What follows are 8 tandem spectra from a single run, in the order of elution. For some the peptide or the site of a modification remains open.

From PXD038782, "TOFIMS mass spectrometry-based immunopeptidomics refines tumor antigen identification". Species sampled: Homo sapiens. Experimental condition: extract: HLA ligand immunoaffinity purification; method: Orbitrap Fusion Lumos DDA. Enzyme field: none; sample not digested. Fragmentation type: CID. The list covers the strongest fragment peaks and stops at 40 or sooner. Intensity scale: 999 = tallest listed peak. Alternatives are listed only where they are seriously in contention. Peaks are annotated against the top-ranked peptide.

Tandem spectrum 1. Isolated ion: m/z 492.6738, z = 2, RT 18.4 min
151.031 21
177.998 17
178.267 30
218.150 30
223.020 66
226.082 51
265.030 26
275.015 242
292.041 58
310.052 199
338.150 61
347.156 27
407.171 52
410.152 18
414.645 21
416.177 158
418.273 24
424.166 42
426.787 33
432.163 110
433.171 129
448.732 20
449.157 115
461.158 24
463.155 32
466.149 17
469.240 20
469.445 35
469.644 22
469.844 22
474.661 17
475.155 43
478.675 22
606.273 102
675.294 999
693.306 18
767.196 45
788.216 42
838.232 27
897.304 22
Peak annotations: 410.15 (y4), 897.30 (y8), 449.16 (y8^2), 838.23 (b8)
Leading candidate: SDEENCGCK
Posterior probability: 70%
Other possibilities: none of these (30%)

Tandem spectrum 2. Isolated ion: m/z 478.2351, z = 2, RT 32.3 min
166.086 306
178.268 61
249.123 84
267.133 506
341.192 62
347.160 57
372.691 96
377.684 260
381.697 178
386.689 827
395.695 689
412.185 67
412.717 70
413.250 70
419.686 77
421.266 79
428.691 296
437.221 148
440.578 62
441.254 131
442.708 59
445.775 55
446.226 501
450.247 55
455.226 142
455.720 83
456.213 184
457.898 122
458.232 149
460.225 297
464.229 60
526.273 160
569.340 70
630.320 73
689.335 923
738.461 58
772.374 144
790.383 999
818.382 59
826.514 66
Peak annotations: 166.09 (y1 +F), 267.13 (y2 +T), 341.19 (b3 +SPR), 526.27 (b6 +GAG), 689.34 (b7 +Y), 790.38 (b8 +T), 395.70 (b8^2), 249.12 (y2-18), 412.19 (y3-18), 772.37 (b8-18), 386.69 (b8-18^2)
Leading candidate: SPRGAGYTF
Posterior probability: 85%
Other possibilities: none of these (15%)
Molecular formula: C43H62N12O13; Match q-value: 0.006

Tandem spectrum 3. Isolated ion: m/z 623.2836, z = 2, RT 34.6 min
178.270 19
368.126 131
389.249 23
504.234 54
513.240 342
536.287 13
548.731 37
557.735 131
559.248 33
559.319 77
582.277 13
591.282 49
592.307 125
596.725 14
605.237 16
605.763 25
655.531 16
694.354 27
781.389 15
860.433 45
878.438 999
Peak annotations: none
Leading candidate: unassigned

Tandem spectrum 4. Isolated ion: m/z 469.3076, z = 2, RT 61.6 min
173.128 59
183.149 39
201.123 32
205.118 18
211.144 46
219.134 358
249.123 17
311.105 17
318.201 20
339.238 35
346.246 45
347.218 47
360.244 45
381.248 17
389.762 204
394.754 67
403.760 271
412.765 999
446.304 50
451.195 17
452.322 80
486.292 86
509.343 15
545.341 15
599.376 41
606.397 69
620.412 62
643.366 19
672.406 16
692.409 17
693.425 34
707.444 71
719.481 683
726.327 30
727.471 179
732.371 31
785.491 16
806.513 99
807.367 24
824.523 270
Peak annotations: 219.13 (y2 +LS), 599.38 (y6), 727.47 (y7 +K), 824.52 (y8 +P), 412.77 (y8^2), 211.14 (b2 +LP), 339.24 (b3 +K), 606.40 (b6 +GPI), 719.48 (b7 +L), 360.24 (b7^2), 201.12 (y2-18), 806.51 (y8-18), 403.76 (y8-18^2), 183.15 (a2), 381.25 (int GPIL)
Leading candidate: LPKGPILLS
Posterior probability: 90%
Molecular formula: C45H80N10O11

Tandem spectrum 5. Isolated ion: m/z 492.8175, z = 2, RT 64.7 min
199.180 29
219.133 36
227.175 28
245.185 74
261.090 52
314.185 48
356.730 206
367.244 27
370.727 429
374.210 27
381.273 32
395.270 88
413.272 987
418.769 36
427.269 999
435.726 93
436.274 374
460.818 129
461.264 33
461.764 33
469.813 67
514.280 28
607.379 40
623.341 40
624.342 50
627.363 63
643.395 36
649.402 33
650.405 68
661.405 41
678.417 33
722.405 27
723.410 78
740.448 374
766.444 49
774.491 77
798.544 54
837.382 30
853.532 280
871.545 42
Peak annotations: 245.19 (y2 +LI), 661.41 (y5 +RM[Oxidation]L), 774.49 (y6 +L), 871.55 (y7 +P), 436.27 (y7^2), 627.36 (b5), 314.19 (b5^2), 740.45 (b6 +L), 370.73 (b6^2), 853.53 (b7 +L), 427.27 (b7^2), 227.18 (y2-18), 460.82 (prec-64^2), 367.24 (int PLR), 374.21 (int M[Oxidation]LL), 514.28 (int PLRM[Oxidation])
Leading candidate: LPLRM[Oxidation]LLI
Posterior probability: 98%
Molecular formula: C46H85N11O10S; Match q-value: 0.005; Species: Homo sapiens

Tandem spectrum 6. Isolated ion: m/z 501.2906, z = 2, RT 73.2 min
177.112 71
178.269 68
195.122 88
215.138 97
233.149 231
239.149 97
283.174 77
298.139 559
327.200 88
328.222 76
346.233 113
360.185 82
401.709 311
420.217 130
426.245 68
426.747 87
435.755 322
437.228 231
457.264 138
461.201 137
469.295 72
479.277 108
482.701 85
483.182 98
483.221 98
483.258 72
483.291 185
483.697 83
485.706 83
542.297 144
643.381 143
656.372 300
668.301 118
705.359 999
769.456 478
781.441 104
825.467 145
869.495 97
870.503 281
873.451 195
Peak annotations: none
Leading candidate: no peptide assigned

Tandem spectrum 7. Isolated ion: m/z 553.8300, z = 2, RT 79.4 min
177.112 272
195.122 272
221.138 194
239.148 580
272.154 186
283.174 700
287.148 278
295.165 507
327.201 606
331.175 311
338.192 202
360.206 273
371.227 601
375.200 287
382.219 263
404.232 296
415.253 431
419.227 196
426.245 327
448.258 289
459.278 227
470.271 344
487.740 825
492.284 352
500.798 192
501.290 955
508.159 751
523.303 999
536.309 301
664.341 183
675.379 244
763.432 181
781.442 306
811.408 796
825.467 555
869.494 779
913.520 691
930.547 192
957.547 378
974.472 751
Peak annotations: none
Leading candidate: unidentified

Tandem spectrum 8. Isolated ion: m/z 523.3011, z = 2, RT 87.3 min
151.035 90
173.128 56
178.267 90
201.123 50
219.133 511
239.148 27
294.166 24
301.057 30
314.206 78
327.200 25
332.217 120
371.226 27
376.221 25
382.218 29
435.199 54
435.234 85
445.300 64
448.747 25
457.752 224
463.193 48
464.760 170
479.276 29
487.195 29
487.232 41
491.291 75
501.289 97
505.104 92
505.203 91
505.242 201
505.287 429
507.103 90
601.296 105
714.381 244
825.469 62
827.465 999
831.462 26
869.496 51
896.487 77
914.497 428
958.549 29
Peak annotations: 219.13 (y2 +SI), 332.22 (y3 +L), 445.30 (y4 +I), 601.30 (b5), 714.38 (b6 +I), 827.47 (b7 +L), 914.50 (b8 +S), 201.12 (y2-18), 314.21 (y3-18), 896.49 (b8-18)
Leading candidate: DFPIQILSI
Posterior probability: 55%
Other possibilities: LSLCPSLISL (30%)